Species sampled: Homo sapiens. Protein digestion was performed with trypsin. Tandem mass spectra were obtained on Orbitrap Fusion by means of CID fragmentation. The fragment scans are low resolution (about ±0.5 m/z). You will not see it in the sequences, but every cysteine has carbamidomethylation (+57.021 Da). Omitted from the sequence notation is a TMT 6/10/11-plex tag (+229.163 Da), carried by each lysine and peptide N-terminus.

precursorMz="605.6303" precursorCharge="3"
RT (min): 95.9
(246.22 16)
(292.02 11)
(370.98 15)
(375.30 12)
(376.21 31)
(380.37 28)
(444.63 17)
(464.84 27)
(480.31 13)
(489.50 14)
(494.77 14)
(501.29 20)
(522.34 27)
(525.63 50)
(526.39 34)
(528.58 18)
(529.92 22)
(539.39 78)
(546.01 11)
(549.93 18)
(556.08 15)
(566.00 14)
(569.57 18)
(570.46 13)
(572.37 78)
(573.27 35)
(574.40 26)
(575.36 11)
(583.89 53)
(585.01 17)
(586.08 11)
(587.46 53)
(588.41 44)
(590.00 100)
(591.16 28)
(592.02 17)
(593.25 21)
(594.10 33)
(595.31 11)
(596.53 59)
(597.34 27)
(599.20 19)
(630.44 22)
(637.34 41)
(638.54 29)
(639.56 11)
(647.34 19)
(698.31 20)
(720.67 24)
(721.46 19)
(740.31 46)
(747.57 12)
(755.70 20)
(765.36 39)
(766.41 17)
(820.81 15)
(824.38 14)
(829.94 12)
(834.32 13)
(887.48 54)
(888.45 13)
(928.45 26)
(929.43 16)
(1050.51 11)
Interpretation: SLAEEQYQDFEAR
Assignment confidence: 99%
Chemical formula: C76[13C]4H120N19[15N]O28 | Calculated mass: 1813.8685 Da | Backbone bonds with an ion: 8 of 12 | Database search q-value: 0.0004 | Source protein: Probable phospholipid-transporting ATPase IIA (ATP9A, O75110) | Protein positions: 605-617 | Observed mass: 1813.869 Da
Ions assigned:
(246.22 16) "y2"
(292.02 11) "unknown"
(370.98 15) "unknown"
(375.30 12) "y3"
(376.21 31) "unknown"
(380.37 28) "unknown"
(444.63 17) "unknown"
(464.84 27) "y7++"
(480.31 13) "unknown"
(489.50 14) "unknown"
(494.77 14) "unknown"
(501.29 20) "b3"
(522.34 27) "y4"
(525.63 50) "b7++"
(526.39 34) "unknown"
(528.58 18) "unknown"
(529.92 22) "unknown"
(539.39 78) "unknown"
(546.01 11) "unknown"
(549.93 18) "unknown"
(556.08 15) "unknown"
(566.00 14) "unknown"
(569.57 18) "unknown"
(570.46 13) "unknown"
(572.37 78) "unknown"
(573.27 35) "unknown"
(574.40 26) "unknown"
(575.36 11) "unknown"
(583.89 53) "unknown"
(585.01 17) "unknown"
(586.08 11) "unknown"
(587.46 53) "unknown"
(588.41 44) "unknown"
(590.00 100) "b8++"
(591.16 28) "unknown"
(592.02 17) "unknown"
(593.25 21) "y9++"
(594.10 33) "unknown"
(595.31 11) "unknown"
(596.53 59) "unknown"
(597.34 27) "unknown"
(599.20 19) "unknown"
(630.44 22) "b4"
(637.34 41) "y5"
(638.54 29) "unknown"
(639.56 11) "unknown"
(647.34 19) "b9++"
(698.31 20) "unknown"
(720.67 24) "unknown"
(721.46 19) "unknown"
(740.31 46) "unknown"
(747.57 12) "unknown"
(755.70 20) "unknown"
(765.36 39) "y6"
(766.41 17) "y6 isotope"
(820.81 15) "unknown"
(824.38 14) "unknown"
(829.94 12) "unknown"
(834.32 13) "unknown"
(887.48 54) "b6"
(888.45 13) "b6 isotope"
(928.45 26) "y7"
(929.43 16) "y7 isotope"
(1050.51 11) "b7"